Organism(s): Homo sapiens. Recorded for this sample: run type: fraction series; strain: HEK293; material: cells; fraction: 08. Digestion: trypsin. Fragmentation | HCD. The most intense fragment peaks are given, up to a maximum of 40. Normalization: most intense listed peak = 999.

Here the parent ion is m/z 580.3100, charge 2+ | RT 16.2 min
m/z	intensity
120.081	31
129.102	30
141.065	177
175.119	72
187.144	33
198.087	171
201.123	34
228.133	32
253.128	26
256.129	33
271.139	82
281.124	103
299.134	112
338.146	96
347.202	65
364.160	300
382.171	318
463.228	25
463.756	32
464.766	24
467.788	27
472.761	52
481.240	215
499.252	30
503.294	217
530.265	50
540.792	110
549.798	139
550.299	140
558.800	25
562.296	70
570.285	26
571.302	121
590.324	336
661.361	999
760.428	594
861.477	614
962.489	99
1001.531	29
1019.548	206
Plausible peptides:
1. [Carbamyl]-PGTTVASGVTAR, 0.99
PTMs: carbamylation on the N-terminus; Chemical formula: C47H82N16O18; Protein's organism: Homo sapiens; Order not shown by the fragments: G8-V9, T10-A11
Fragment matches: 175.119: y1, 347.202: y3, 503.294: y5, 590.324: y6, 661.361: y7, 760.428: y8, 861.477: y9, 1019.548: y11, 141.065: b1, 198.087: b2, 299.134: b3, 499.252: b5, 570.285: b6, 472.761: y10-H2O 2+, 1001.531: y11-H2O, 281.124: b3-H2O, 382.171: b4-H2O, 481.240: b5-H2O, 271.139: a3, 571.302: p-H2O 2+, 201.123: internal-TV